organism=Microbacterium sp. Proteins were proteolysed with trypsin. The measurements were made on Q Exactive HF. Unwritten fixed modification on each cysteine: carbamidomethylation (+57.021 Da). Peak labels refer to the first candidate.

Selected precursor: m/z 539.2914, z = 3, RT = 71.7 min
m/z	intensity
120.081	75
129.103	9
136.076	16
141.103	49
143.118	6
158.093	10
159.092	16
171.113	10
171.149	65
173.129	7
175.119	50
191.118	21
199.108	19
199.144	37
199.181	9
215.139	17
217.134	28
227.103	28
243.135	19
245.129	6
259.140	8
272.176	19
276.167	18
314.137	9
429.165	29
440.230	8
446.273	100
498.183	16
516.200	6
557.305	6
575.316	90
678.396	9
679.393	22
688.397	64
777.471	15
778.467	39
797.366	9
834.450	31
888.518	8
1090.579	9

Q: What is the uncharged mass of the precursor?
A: Computed: 1614.852 Da. Method: (m/z − 1.00728) × 3.

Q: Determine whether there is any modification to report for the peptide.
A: No modifications to list.

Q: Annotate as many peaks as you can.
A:
mz,ion
175.12,y1
276.17,y2
446.27,y4
575.32,y5
688.40,y6
888.52,y8
1090.58,y10
199.14,b2
158.09,y1-NH3
259.14,y2-NH3
557.31,y5-H2O
797.37,b8-H2O
171.15,a2
143.12,internal GI-CO
171.11,internal GI
199.11,internal TP
215.14,internal IT
227.10,internal PE
243.14,internal LE
314.14,internal PES
429.17,internal PESD

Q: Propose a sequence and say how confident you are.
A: VVTPESDSILEGITR - 99%